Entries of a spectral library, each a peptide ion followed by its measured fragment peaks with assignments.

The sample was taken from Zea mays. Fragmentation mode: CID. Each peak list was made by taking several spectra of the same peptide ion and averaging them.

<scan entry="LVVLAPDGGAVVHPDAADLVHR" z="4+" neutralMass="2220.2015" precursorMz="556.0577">
<Mz>213.16 273.15 312.22 380.15 386.70 497.23 524.32 533.26 565.78 569.95 575.95 596.30 640.36 675.35 710.38 757.39 772.40 773.47 781.42 783.43 814.40 814.90 821.40 824.39 838.42 854.42 863.42 885.47 886.56 887.49 896.45 898.94 901.43 993.50 1130.55</Mz>
<ab>0.20 0.12 0.14 0.09 0.18 0.28 0.30 0.07 0.19 0.23 0.60 0.14 0.08 0.32 0.35 0.34 0.35 0.25 0.26 0.13 0.34 0.70 0.12 0.14 0.25 0.15 0.33 0.06 0.19 0.07 0.40 0.11 0.67 1.00 0.31</ab>
<ion>"b_2+" "" "b_3+" "" "" "internal-PDGGAV" "y_4+" "" "y_10++" "" "y_17+++" "" "" "" "y_6+" "y_15++" "" "" "y_7+" "" "" "y_16++" "" "" "" "y_17-H2O++" "y_17++" "" "" "" "y_8+" "y_18++" "" "y_9+" "y_10+"</ion>
</scan>
Probability: 99%

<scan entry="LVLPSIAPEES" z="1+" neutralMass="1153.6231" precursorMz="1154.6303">
<Mz>326.24 329.14 393.24 397.27 461.18 482.30 484.30 491.24 494.32 500.18 501.19 510.33 510.36 525.29 532.21 553.36 596.31 623.40 624.38 645.30 678.30 694.44 724.35 749.37 829.39 838.41 842.43 942.47 972.00 972.49 990.50 1039.50 1049.59 1050.57 1061.36 1145.06 1145.51 1156.53 1157.06 1220.58</Mz>
<ab>0.10 0.14 0.16 0.09 0.15 0.16 0.09 0.08 0.08 0.11 0.09 0.09 0.08 0.07 0.47 0.12 0.12 0.31 0.09 0.19 0.07 1.00 0.07 0.11 0.86 0.10 0.08 0.13 0.11 0.11 0.08 0.14 0.09 0.14 0.07 0.09 0.07 0.13 0.15 0.12</ab>
<ion>"b_3+" "" "" "" "y_4+" "" "" "" "" "" "" "b_5+" "" "" "y_5+" "" "" "b_6+" "" "y_6+" "" "b_7+" "" "" "y_8+" "" "" "y_9+" "" "" "" "" "b_10+" "" "" "" "" "" "" ""</ion>
</scan>
Probability: 99%

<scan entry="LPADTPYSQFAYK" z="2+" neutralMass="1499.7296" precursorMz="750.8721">
<Mz>284.12 310.17 357.17 383.26 397.20 407.20 470.25 480.24 498.25 528.27 646.29 656.34 685.31 685.81 694.32 699.33 705.33 713.83 718.38 719.83 727.33 728.83 735.84 741.84 742.34 802.38 906.43 932.43 973.45 1002.46 1003.47 1096.48 1104.52 1105.52 1116.55 1117.54 1118.53 1191.54 1219.54 1290.59</Mz>
<ab>0.12 0.12 0.06 0.10 0.10 0.06 0.08 0.08 0.35 0.14 0.24 0.08 0.08 0.13 1.00 0.06 0.07 0.24 0.15 0.13 0.12 0.72 0.23 0.30 0.33 0.16 0.10 0.13 0.06 0.10 0.77 0.07 0.11 0.12 0.10 0.11 0.07 0.06 0.15 0.20</ab>
<ion>"internal-PAD" "y_2+" "" "" "b_4+" "" "a_5+" "b_5-H2O+" "b_5+" "y_4+" "" "y_5+" "y_12-H2O++" "y_12-NH3++" "y_12++" "" "" "" "" "" "" "" "" "p-H2O++" "p-NH3++" "" "y_7+" "" "b_9+" "" "y_8+" "" "y_9+" "y_9+ iso1" "" "" "" "b_11+" "y_10+" "y_11+"</ion>
</scan>
Probability: 99%